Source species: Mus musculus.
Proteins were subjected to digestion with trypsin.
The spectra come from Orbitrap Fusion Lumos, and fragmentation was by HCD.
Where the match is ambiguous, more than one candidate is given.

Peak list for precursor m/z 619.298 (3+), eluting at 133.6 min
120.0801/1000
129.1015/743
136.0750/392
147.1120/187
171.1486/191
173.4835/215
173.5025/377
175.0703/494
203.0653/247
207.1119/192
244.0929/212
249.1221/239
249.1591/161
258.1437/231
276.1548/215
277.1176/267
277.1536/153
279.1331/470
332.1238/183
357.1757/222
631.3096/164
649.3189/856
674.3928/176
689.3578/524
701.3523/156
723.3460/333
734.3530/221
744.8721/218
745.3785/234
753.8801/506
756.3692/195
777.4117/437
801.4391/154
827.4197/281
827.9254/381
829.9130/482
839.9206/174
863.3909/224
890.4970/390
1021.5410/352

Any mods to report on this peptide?
No.

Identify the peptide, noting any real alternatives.
DSFENELMIKPFEEK
Confidence: 0.99

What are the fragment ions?
ion	m/z
immonium F	120.08
y1-H2O	129.10
y1	147.11
a2	175.07
b2	203.07
int EN	244.09
int FE-CO	249.12
y2-H2O	258.14
y2	276.15
int FE	277.12
b3-H2O	332.12
int NEL	357.18
y5-H2O	631.31
y5	649.32
y11^2	689.36
y12-H2O^2	744.87
y12-H2O^2 iso1	745.38
y12^2	753.88
y6	777.41
y13^2	827.42
y13^2 iso1	827.93
y7	890.50
y8	1021.54

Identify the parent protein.
Dedicator of cytokinesis protein 10 (Dock10, Q8BZN6), residues 375 to 389.

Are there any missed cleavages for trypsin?
No, none.

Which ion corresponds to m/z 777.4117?
m/z 777.4117, ion y6, the last 6 residues (KPFEEK), charge 1+.

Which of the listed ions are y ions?
y1, y2, y5, y6, y7, y8, y11, y12 and y13.